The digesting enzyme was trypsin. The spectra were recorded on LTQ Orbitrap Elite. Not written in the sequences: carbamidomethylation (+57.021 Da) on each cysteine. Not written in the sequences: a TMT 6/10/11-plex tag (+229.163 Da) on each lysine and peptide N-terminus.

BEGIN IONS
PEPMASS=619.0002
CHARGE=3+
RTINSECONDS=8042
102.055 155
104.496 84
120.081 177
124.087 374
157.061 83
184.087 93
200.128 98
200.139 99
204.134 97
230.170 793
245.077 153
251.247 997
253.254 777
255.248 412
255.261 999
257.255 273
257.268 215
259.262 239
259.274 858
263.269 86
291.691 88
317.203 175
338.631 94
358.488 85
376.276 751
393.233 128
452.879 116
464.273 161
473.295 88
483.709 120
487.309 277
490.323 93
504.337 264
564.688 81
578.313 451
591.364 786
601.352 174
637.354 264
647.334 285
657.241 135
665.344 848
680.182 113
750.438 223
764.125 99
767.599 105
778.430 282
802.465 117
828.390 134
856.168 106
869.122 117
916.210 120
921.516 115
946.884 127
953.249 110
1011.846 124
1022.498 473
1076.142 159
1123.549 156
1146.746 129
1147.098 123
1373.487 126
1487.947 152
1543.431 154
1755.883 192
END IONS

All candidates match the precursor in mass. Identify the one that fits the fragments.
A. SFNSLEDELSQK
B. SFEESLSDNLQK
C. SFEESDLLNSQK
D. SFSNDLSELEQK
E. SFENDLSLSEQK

A, which is SFNSLEDELSQK. Count the b and y ions that match: 9 for A, 4 for B, 5 for C, 5 for D and 5 for E.

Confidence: firm, 99%
Fragment matches: 665.344 is b4, 230.170 is whole tag, 591.364 is y3, 376.276 is y1, 1022.498 is b7, 578.313 is b3, 647.334 is b4-H2O, 778.430 is b5, 487.309 is y2-NH3, 504.337 is y2, 637.354 is a4, 750.438 is a5, 120.081 is immonium F, 317.203 is b1, 464.273 is b2, 102.055 is immonium E